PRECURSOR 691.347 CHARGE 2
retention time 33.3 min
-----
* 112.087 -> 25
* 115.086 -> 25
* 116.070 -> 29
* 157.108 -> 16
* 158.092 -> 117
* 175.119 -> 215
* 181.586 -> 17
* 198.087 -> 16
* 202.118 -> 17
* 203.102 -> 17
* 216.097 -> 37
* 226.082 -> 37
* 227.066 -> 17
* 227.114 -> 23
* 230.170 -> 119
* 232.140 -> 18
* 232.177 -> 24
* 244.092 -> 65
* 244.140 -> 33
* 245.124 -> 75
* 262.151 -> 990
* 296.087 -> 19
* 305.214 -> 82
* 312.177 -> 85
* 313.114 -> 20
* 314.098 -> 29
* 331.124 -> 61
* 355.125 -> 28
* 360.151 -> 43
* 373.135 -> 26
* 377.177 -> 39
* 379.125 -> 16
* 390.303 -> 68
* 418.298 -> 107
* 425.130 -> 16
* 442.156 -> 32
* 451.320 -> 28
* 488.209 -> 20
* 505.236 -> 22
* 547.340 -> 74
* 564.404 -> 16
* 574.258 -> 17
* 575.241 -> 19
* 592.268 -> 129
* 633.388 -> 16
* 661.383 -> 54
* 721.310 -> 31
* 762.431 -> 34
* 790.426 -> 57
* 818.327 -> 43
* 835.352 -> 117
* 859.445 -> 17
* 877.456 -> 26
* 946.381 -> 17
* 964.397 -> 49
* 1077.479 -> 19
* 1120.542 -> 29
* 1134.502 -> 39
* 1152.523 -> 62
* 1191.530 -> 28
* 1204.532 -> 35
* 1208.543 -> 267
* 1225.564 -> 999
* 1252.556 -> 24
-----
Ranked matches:
1. (+304.21)-LENESQDSR, probability 0.99
Mods: a TMTpro tag on the N-terminus
Share of listed intensity explained: 59%
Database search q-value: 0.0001
Protein match: Nestin (Nes, Q6P5H2)
Taxon: Mus musculus
Assignments: 112.087 (immonium R-NH3) | 157.108 (y1-H2O) | 158.092 (y1-NH3) | 175.119 (y1) | 198.087 (internal SQ-H2O) | 216.097 (internal SQ) | 226.082 (internal EN-H2O) | 244.092 (internal EN) | 244.140 (y2-H2O) | 245.124 (y2-NH3) | 262.151 (y2) | 305.214 (whole tag) | 313.114 (internal NES-H2O) | 331.124 (internal NES) | 355.125 (internal ENE-H2O) | 360.151 (y3-NH3) | 373.135 (internal ENE) | 377.177 (y3) | 390.303 (a1) | 418.298 (b1) | 488.209 (y4-NH3) | 505.236 (y4) | 547.340 (b2) | 574.258 (y5-H2O) | 575.241 (y5-NH3) | 592.268 (y5) | 633.388 (a3) | 661.383 (b3) | 721.310 (y6) | 762.431 (a4) | 790.426 (b4) | 818.327 (y7-NH3) | 835.352 (y7) | 859.445 (b5-H2O) | 877.456 (b5) | 946.381 (y8-H2O) | 964.397 (y8) | 1120.542 (b7)

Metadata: The biological material was derived from Mus musculus. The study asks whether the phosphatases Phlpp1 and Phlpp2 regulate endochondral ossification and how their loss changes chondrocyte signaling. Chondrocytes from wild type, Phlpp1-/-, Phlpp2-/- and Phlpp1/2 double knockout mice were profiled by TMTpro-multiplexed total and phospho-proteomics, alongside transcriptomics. Recorded for this sample: material: chondrocytes; extract: total protein (unenriched); fraction: 10. The peptides result from digestion with trypsin. The spectra were recorded on Orbitrap Fusion Lumos.